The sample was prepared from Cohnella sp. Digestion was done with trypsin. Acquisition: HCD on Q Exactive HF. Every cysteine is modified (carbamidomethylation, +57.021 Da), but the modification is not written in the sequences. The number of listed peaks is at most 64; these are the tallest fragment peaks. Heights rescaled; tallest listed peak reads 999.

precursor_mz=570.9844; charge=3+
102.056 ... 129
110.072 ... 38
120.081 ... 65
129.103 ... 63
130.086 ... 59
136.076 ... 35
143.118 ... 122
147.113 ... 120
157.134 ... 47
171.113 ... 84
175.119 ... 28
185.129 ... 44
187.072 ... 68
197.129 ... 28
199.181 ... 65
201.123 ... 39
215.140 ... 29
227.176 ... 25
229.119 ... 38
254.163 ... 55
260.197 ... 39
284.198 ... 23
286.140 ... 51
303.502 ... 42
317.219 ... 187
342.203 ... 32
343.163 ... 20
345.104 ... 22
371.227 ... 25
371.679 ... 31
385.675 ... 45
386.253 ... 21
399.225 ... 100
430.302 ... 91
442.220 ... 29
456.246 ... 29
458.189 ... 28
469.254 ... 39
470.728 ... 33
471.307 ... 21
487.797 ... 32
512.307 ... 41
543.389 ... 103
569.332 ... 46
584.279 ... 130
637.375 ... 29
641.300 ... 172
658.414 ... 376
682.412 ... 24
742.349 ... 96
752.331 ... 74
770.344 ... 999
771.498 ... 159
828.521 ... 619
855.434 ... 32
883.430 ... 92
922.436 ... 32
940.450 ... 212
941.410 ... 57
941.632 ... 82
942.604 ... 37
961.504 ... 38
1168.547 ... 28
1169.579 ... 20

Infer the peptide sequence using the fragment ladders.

From precursor m/z 570.9844 and charge 3+, the neutral mass comes to 1709.931 Da.

y ladder (C-terminus first), start = water + proton (19.018):
y1 147.113: +128.095 = K
y2 260.197: +113.084 = L/I
y3 317.219: +57.022 = G
y4 430.302: +113.083 = L/I
y5 543.389: +113.087 = L/I
y6 658.414: +115.025 = D
y7 771.498: +113.084 = L/I
y8 828.521: +57.023 = G
Spacing between the final y ion and MH+: 882.42 = a gap, not read here

Starting from a proton (1.007), the b series reads from the N-terminus:
b2 254.163: +253.156 = a gap, perhaps P + R
b4 469.254: +215.091 = a gap, perhaps N + T, or Q + S
b5 584.279: +115.025 = D
b6 641.300: +57.021 = G
b7 770.344: +129.044 = E
b8 883.430: +113.086 = L/I
b9 940.450: +57.020 = G

That gives (253.156 Da)(215.091 Da)DGELGLDLLGLK; these steps do not settle the rest. Mass does not tell L from I, so L stands for either.

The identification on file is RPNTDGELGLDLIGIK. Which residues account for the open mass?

253.156 Da is RP, whose residues add up to 253.154.
215.091 Da is NT, whose residues add up to 215.091.
Calculated mass 1709.931 Da; observed 1709.931 Da.

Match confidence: 99%
Labelled peaks: y1 147.113, y2 260.197, y3 317.219, y4 430.302, y5 543.389, y6 658.414, y7 771.498, y7++ 386.253, y8 828.521, y9++ 471.307, b2 254.163, b4 469.254, b5 584.279, b6 641.300, b7 770.344, b7++ 385.675, b8 883.430, b8++ 442.220, b9 940.450, b9++ 470.728, y1-H2O 129.103, y1-NH3 130.086, b7-H2O 752.331, b9-H2O 922.436, a7 742.349, a8 855.434, internal-LG-CO 143.118, internal-LG 171.113, internal-GE 187.072, internal-LI-CO 199.181, internal-LD-CO 201.123, internal-LI 227.176, internal-LD 229.119, internal-LGL 284.198, internal-GLD 286.140, internal-LDL 342.203, internal-LGLD 399.225, immonium E 102.056